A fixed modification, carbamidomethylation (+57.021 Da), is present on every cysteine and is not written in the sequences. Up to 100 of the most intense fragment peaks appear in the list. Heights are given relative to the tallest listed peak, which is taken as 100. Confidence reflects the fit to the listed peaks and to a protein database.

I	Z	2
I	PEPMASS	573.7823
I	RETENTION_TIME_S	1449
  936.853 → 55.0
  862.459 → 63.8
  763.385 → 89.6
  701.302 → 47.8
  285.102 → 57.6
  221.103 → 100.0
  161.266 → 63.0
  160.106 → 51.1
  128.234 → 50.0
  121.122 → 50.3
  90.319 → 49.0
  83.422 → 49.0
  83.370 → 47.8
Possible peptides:
1. M[Oxidation]HVATSTIDR (prob. 0.60)
2. something else (prob. 0.40)
Neutral mass: 1145.550 Da
Ions assigned: b2-CH4SO (221.103) | b2 (285.102) | y7 (763.385) | y8 (862.459)

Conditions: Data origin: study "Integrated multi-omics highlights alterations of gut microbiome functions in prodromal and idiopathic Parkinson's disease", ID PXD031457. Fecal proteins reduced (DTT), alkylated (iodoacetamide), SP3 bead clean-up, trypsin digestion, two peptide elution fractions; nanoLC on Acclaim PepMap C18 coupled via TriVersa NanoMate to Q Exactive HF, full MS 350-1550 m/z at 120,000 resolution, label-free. The sample: organism: human gut metagenome; material: feces. The enzyme used for digestion was trypsin. The data come from Q Exactive HF.